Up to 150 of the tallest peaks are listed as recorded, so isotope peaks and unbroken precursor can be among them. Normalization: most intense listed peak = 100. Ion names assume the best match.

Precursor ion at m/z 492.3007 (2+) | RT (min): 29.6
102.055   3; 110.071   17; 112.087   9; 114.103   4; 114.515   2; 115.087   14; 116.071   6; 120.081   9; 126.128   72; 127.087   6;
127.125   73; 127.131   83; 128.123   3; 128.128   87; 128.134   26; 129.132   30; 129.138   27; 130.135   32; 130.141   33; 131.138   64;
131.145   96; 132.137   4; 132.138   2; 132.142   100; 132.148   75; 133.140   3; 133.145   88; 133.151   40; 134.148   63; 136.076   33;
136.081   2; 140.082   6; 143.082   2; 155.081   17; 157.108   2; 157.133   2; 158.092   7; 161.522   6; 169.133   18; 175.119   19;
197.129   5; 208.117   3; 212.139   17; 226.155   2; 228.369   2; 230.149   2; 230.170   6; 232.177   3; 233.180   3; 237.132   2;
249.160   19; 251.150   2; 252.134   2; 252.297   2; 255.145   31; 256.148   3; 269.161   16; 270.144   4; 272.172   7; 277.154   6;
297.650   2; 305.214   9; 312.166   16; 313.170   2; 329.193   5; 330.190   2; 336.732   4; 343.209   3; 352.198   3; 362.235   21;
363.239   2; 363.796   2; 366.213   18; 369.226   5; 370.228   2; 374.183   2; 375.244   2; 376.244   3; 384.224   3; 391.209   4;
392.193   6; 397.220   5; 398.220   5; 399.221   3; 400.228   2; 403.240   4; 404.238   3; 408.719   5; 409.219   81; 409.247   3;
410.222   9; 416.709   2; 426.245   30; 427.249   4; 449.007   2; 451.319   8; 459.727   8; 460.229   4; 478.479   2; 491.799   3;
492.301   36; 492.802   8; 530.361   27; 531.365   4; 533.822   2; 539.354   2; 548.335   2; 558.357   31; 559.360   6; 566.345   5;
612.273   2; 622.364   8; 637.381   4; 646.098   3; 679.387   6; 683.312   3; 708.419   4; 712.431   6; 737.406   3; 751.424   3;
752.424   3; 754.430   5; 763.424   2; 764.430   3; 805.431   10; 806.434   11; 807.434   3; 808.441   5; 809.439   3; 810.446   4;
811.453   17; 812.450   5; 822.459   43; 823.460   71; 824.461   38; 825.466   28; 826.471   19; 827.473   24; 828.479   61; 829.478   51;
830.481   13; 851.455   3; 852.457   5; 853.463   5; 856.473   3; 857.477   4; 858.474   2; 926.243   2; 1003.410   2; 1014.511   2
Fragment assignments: 175.119 -> y1 +R; 272.172 -> y2 +P; 329.193 -> y3 +G; 426.245 -> y4 +P; 622.364 -> y6 +PV; 362.235 -> b1 +(+304.21)-G; 558.357 -> b3 +PV; 712.431 -> b5 +PG; 157.108 -> y1-H2O; 158.092 -> y1-NH3; 255.145 -> y2-NH3; 312.166 -> y3-NH3; 409.219 -> y4-NH3; 530.361 -> a3; 492.301 -> prec 2+; 252.134 -> internal PGP; 112.087 -> imm R-NH3; 305.214 -> whole tag; 126.128 -> reporter ion; 127.125 -> reporter ion; 127.131 -> reporter ion; 128.123 -> reporter ion; 128.128 -> reporter ion; 128.134 -> reporter ion; 129.132 -> reporter ion; 129.138 -> reporter ion; 130.135 -> reporter ion; 130.141 -> reporter ion; 131.138 -> reporter ion; 131.145 -> reporter ion; 132.137 -> reporter ion; 132.138 -> reporter ion; 132.142 -> reporter ion; 132.148 -> reporter ion; 133.140 -> reporter ion; 133.145 -> reporter ion; 133.151 -> reporter ion; 134.148 -> reporter ion; 256.148 -> y2-NH3 iso1; 313.170 -> y3-NH3 iso1; 363.239 -> b1 iso1; 410.222 -> y4-NH3 iso1; 427.249 -> y4 iso1; 492.802 -> prec 2+ iso1; 531.365 -> a3 iso1; 559.360 -> b3 iso1
Candidate: (+304.21)-GPVPGPR [fairly confident, 95%]
Modified residues: a TMTpro tag on the N-terminus | Error: -1.6 ppm | Explained intensity: 62% | Cleavages seen: 5 of 6 | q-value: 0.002 | From protein: Cleavage stimulation factor subunit 2 (CSTF2, P33240) | Organism: Homo sapiens | Residues the ladder does not order: P2-V3

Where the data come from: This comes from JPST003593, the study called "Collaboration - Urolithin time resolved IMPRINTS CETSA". The sample derives from Homo sapiens. Time-resolved IMPRINTS-CETSA was used to profile changes in protein thermal stability and abundance in HEK293 cells treated with urolithin. Cells from three biological replicates treated with DMSO or urolithin for 30 min, 2 h, 6 h and 12 h were heated and multiplexed with TMT16 labels, and each multiplex was fractionated before LC-MS. HEK293 cells treated, heat-challenged (IMPRINTS-CETSA), soluble proteins digested, TMT16-labelled, pooled and fractionated offline; fractions analysed by LC-MS/MS on a Q Exactive. The peptides result from digestion with trypsin. Fragmentation: HCD; instrument: Q Exactive.